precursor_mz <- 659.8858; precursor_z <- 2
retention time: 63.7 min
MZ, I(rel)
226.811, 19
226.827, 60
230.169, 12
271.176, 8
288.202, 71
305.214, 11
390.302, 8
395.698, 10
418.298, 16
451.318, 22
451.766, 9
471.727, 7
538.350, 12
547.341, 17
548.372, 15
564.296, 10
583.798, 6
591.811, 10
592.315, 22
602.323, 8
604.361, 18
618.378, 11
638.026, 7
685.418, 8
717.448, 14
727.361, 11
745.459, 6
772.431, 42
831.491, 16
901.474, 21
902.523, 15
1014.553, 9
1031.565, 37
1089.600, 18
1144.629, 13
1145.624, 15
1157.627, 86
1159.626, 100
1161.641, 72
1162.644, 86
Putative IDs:
1. [TMTpro]-LEGLNAEIR (99%)
Formula: C51[13C]7H100N14[15N]2O18; Calculated monoisotopic mass: 1317.7577 Da; Intensity explained: 32%; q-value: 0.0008; Residues whose order the peaks leave open: I8-R9
Annotation: 288.202 y2 | 602.323 y5 | 772.431 y7 | 901.474 y8 | 418.298 b1 | 547.341 b2 | 604.361 b3 | 717.448 b4 | 831.491 b5 | 902.523 b6 | 1031.565 b7 | 271.176 y2-NH3 | 390.302 a1 | 305.214 cleaved tag

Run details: Taxon: Bdellovibrio bacteriovorus HD100. Conditions of this sample: strain: HD100 and K-12 MG1655; material: cell pellet; genotype: wild type; medium: Ca/HEPES buffer. The digest was prepared with trypsin. The instrument used was Orbitrap Fusion Lumos.